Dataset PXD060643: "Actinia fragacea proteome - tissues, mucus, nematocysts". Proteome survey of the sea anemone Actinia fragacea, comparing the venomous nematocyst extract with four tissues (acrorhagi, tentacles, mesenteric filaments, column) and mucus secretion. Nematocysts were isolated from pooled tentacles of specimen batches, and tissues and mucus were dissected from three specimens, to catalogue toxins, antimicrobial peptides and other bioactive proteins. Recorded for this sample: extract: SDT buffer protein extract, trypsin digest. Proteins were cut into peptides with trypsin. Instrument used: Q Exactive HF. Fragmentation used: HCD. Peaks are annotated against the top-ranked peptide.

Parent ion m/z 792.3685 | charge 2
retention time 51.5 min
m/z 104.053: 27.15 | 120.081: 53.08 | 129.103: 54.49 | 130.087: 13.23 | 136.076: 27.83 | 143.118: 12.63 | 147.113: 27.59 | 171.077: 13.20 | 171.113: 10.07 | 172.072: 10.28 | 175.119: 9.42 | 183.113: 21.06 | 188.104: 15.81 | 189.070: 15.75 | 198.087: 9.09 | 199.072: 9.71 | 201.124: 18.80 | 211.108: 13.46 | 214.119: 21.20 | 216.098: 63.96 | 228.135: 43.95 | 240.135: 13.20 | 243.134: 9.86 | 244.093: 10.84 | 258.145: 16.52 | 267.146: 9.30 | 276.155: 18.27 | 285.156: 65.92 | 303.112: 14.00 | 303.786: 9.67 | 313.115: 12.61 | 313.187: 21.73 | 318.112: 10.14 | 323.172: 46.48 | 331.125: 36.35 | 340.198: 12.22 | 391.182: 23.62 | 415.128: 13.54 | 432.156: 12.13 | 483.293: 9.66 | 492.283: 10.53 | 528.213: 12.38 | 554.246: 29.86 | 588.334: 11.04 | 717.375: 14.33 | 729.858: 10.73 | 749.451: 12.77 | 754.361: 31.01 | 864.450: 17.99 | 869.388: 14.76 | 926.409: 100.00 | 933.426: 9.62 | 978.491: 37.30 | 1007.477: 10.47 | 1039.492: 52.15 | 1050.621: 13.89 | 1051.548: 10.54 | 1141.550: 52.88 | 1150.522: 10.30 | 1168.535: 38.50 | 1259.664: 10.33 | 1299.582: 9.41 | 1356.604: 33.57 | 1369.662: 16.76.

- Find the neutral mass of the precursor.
  The value is 1582.722 Da, the product of (m/z − 1.00728) and 2.

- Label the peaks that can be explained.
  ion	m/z
y1 +K	147.113
y2 +E	276.155
y3 +D	391.182
y4 +Y	554.246
y6 +SL	754.361
y7 +D	869.388
y8 +G	926.409
y9 +I	1039.492
y10 +E	1168.535
y11 +M	1299.582
y12 +G	1356.604
b2 +LN	228.135
b3 +G	285.156
y1-H2O	129.103
y1-NH3	130.087
y2-H2O	258.145
y10-H2O	1150.522
b2-NH3	211.108
b3-H2O	267.146
b5-NH3	528.213
internal-IG-CO	143.118
internal-IG	171.113
internal-NG	172.072
internal-SL-H2O	183.113
internal-GM	189.070
internal-SL	201.124
internal-EI	243.134
internal-NGM	303.112
internal-GME	318.112
internal-NGME	432.156
imm(M)	104.053
imm(Y)	136.076

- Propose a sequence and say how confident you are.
  LNGMEIGDSLYDEK 0.99

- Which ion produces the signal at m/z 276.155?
  It is y2 at m/z 276.155: the last 2 residues (EK), charge 1+.